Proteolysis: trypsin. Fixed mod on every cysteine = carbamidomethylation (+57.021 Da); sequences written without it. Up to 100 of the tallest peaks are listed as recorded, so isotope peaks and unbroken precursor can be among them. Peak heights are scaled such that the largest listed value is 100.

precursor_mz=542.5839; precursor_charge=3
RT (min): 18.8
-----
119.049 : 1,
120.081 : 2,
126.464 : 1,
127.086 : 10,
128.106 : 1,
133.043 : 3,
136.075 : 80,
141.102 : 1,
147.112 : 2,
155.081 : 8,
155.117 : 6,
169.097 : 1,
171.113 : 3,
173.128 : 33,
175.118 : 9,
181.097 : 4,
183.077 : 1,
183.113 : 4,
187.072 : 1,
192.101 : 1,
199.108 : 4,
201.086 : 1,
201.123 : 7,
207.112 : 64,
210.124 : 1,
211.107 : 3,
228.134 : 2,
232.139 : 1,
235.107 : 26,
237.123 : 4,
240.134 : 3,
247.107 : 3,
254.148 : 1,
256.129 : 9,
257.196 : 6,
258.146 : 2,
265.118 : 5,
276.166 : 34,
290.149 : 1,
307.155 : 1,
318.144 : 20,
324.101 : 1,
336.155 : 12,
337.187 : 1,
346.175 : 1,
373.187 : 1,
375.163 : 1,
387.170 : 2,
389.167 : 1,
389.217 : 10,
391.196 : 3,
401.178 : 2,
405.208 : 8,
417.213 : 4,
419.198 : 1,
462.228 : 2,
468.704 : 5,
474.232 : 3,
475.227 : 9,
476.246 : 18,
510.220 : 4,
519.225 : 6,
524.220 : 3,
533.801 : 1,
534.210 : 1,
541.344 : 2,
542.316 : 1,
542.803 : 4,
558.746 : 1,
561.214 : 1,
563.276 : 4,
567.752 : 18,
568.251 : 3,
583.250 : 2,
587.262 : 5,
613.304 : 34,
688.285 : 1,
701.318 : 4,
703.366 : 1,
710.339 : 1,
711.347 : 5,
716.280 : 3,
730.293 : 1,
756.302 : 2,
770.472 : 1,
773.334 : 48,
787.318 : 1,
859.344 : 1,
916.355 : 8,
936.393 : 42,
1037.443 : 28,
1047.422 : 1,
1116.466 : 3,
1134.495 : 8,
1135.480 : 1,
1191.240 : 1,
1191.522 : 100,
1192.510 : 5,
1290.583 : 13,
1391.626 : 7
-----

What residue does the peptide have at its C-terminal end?
Residue: arginine (R).

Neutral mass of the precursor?
Take the m/z, subtract 1.00728, multiply what remains by 3, and you get 1624.730 Da.

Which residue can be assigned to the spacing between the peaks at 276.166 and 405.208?
The step is 129.042; glutamate (E) has residue mass 129.043 and matches it.

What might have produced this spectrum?
AYTVGPTYCHAETR
Estimated confidence: confident

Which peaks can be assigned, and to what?
127.086 -> internal GP-CO, 133.043 -> immonium C(cam), 136.075 -> immonium Y, 155.081 -> internal GP, 171.113 -> internal PT-CO, 173.128 -> internal TV-CO, 175.118 -> y1, 181.097 -> internal PT-H2O, 183.077 -> internal AE-H2O, 183.113 -> internal TV-H2O, 199.108 -> internal PT, 201.086 -> internal AE, 201.123 -> internal TV, 207.112 -> a2, 235.107 -> b2, 237.123 -> internal YT-CO, 240.134 -> internal TVG-H2O, 247.107 -> internal YT-H2O, 254.148 -> internal VGP, 256.129 -> internal GPT, 258.146 -> internal TVG, 265.118 -> internal YT, 276.166 -> y2, 307.155 -> y5++, 318.144 -> b3-H2O, 324.101 -> internal YC, 336.155 -> b3, 387.170 -> y6++, 405.208 -> y3, 417.213 -> b4-H2O, 468.704 -> y7++, 474.232 -> b5-H2O, 476.246 -> y4, 510.220 -> y8-H2O++, 519.225 -> y8++, 558.746 -> y9-H2O++, 567.752 -> y9++, 568.251 -> y9++ isotope, 587.262 -> y10-H2O++, 613.304 -> y5, 730.293 -> internal PTYCHA, 756.302 -> y6-NH3, 773.334 -> y6, 936.393 -> y7, 1037.443 -> y8, 1134.495 -> y9, 1191.522 -> y10, 1290.583 -> y11, 1391.626 -> y12

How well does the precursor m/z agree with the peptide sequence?
Theoretical m/z 542.5841; mass error -0.3 ppm.

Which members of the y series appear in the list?
y1, y2, y3, y4, y5, y6, y7, y8, y9, y10, y11 and y12.